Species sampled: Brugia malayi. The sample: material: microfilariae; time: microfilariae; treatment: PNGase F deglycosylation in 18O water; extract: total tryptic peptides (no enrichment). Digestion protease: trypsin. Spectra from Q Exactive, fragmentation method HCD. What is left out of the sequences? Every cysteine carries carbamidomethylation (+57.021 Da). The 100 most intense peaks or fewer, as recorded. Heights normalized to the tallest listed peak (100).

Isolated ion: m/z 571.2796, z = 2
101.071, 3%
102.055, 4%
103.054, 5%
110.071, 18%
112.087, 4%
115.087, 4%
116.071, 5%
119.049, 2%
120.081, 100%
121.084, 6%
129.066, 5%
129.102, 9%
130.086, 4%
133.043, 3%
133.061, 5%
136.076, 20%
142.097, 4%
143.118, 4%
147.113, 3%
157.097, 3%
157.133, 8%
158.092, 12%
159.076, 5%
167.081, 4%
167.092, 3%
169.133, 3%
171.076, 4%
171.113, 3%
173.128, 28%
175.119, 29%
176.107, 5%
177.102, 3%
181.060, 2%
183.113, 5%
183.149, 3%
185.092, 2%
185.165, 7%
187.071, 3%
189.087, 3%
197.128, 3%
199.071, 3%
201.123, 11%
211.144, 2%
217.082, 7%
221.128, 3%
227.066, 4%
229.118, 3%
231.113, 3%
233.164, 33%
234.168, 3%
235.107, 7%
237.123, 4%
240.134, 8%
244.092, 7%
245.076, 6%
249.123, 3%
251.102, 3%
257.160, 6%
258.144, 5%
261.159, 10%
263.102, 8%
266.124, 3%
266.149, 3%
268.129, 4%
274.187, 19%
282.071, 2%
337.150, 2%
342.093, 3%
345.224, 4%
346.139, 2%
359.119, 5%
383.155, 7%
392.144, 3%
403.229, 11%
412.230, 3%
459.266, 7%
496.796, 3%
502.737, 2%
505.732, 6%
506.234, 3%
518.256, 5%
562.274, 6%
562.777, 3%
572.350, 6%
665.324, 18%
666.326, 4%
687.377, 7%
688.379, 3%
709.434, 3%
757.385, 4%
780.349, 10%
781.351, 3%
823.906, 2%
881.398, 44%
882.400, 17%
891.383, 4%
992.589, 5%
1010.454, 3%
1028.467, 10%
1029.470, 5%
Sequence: IFTDFDEVR
How sure: high
Alternatives: nothing close
Mods: none
Chemical formula: C52H76N12O17
Calculated monoisotopic mass: 1140.5451 Da
Precursor error: -0.4 ppm
Bond coverage: 8 of 8
Source protein: dynamin GTPase (Bma-drp-1, A0A1I9G0N1)
Residues: 136-144
Species: Brugia malayi
Measured neutral mass: 1140.545 Da
Order not fixed by the main ion series: none
Interpreted peaks:
E immonium: 102.055
R-17 immonium: 112.087
F immonium: 120.081
F immonium isotope: 121.084
y1-17: 158.092
y1: 175.119
internal-TD-28: 189.087
internal-TD-18: 199.071
internal-EV-28: 201.123
internal-TD: 217.082
internal-FT-28: 221.128
internal-DE-18: 227.066
internal-EV: 229.118
internal-FT-18: 231.113
a2: 233.164
a2 isotope: 234.168
internal-DF-28: 235.107
internal-DE: 245.076
internal-FT: 249.123
y2-17: 257.160
b2: 261.159
internal-DF: 263.102
y2: 274.187
internal-FDE: 392.144
y3: 403.229
y8-18(2+): 505.732
y8-18(2+) isotope: 506.234
y4: 518.256
precursor-18(2+): 562.274
precursor-18(2+) isotope: 562.777
y5: 665.324
y5 isotope: 666.326
y6: 780.349
y6 isotope: 781.351
y7: 881.398
y7 isotope: 882.400
y8-18: 1010.454
y8: 1028.467
y8 isotope: 1029.470